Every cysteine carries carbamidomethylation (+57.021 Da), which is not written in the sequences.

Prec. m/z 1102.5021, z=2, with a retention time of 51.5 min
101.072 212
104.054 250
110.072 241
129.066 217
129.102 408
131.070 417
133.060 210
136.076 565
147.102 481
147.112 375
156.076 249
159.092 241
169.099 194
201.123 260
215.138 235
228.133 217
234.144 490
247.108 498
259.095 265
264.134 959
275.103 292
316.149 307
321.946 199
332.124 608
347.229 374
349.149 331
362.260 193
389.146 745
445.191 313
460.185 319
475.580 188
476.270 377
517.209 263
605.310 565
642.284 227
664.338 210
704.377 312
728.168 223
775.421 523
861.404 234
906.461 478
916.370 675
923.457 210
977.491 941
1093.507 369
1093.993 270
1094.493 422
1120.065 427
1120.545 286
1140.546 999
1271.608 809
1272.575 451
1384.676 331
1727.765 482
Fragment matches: 147.112 -> y1, 234.144 -> y2, 347.229 -> y3, 476.270 -> y4, 605.310 -> y5, 704.377 -> y6, 775.421 -> y7, 906.461 -> y8, 977.491 -> y9, 1140.546 -> y10, 1271.608 -> y11, 1384.676 -> y12, 1727.765 -> y16, 349.149 -> b3, 129.102 -> y1-H2O, 275.103 -> b2-NH3, 332.124 -> b3-NH3, 389.146 -> b4-NH3, 460.185 -> b5-NH3, 517.209 -> b6-NH3, 916.370 -> b10-NH3, 101.072 -> a1, 264.134 -> a2, 1093.507 -> precursor-H2O++, 1093.993 -> precursor-NH3++, 129.066 -> GA internal, 201.123 -> LS internal, 228.133 -> NL internal, 104.054 -> immonium M, 136.076 -> immonium Y, 1094.493 -> precursor-NH3++ 13C
First choice: QYGGAGGDNLMYAMAVEELSK
ID confidence: high
Modifications: none
Neutral mass: 2202.990 Da

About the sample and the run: The digesting enzyme was trypsin. The peptide ions were fragmented by HCD; the mass spectrometer was Q Exactive HF.